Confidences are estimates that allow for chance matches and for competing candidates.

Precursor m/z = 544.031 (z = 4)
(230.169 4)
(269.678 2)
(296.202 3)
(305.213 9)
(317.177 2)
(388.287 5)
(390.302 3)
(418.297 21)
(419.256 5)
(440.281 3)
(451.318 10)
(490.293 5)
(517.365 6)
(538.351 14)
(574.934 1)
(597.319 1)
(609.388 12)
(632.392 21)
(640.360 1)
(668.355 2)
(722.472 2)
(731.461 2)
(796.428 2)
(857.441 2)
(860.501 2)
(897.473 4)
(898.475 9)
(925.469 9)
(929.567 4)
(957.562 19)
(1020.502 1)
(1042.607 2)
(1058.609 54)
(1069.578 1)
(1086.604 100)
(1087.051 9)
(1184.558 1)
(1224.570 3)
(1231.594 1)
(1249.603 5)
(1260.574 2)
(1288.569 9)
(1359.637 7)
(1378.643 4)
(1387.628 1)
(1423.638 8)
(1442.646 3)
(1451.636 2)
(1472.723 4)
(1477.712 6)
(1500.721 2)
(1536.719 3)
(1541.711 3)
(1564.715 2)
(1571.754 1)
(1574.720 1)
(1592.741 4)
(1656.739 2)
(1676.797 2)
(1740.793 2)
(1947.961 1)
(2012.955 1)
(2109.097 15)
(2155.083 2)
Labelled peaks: 451.32: y1, 538.35: y2, 269.68: y2++, 609.39: y3, 722.47: y4, 1442.65: y9, 1541.71: y10, 1656.74: y11, 418.30: b1, 517.37: b2, 632.39: b3, 731.46: b4, 860.50: b5, 1288.57: b8, 1451.64: b9, 1564.72: b10, 1249.60: y8-CH4SO, 1378.64: y9-CH4SO, 1477.71: y10-CH4SO, 1592.74: y11-CH4SO, 1224.57: b8-CH4SO, 1387.63: b9-CH4SO, 1500.72: b10-CH4SO, 1571.75: b11-CH4SO, 390.30: a1, 1260.57: a8, 1423.64: a9, 1536.72: a10, 1087.05: p++, 305.21: intact tag
Possible peptides: {"[TMTpro]-LVDVEEM[Oxidation]NYLASK[TMTpro] and a calcium ion in place of two protons (+37.947 Da), position not fixed by the fragments": "probable"}
Protein match: Long-chain-fatty-acid--CoA ligase 1 (Acsl1, P41216)
Location: 492-504
Protein's organism: Mus musculus
Neutral mass: 2172.095 Da

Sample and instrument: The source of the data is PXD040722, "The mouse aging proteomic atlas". The biological material was derived from Mus musculus. Experimental condition: strain: C57BL/6J; genotype: wild type; mixed in run: ages 6, 15, 24 and 30 months. Enzyme used for proteolysis: trypsin. The instrument in this experiment was Orbitrap Fusion Lumos.